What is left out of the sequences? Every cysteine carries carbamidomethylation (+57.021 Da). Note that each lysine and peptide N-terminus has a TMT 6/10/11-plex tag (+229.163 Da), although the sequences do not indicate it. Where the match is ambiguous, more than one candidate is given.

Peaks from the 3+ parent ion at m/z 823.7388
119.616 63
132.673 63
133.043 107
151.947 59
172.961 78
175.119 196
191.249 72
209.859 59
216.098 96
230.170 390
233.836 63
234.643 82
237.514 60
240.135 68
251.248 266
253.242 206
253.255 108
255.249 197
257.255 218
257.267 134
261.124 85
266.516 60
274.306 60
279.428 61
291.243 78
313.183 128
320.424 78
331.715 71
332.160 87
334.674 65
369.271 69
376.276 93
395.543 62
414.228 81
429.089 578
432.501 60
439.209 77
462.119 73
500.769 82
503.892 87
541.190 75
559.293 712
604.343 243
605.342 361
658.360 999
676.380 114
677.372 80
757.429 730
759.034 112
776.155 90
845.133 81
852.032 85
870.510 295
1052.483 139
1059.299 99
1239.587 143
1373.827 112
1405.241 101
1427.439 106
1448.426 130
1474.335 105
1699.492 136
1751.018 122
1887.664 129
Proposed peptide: EAEVVLCGGSESMSQAPYAVR - 90%
Mass error: +2.7 ppm
Share of listed intensity explained: 40%
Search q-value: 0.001
From protein: Acetyl-CoA acyltransferase 2 (A0A3Q2ECR0)
Location: 110-130
Identified fragments: 133.043 is imm(C(cam)) | 175.119 is y1 | 230.170 is tag ion | 332.160 is internal-APY | 559.293 is b3 | 605.342 is y5 | 658.360 is b4 | 676.380 is y6 | 757.429 is b5 | 870.510 is b6

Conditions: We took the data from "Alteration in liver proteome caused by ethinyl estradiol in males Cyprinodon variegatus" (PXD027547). Origin (species): Cyprinodon variegatus. Recorded for this sample: run type: fraction series; material: liver; sex: male; TMT mix: 5 ethinyl estradiol 100 ng/L pools and 5 solvent control (DMSO) pools; time: 7 days exposure. Digestion of the proteins employed trypsin. Run on LTQ Orbitrap Elite.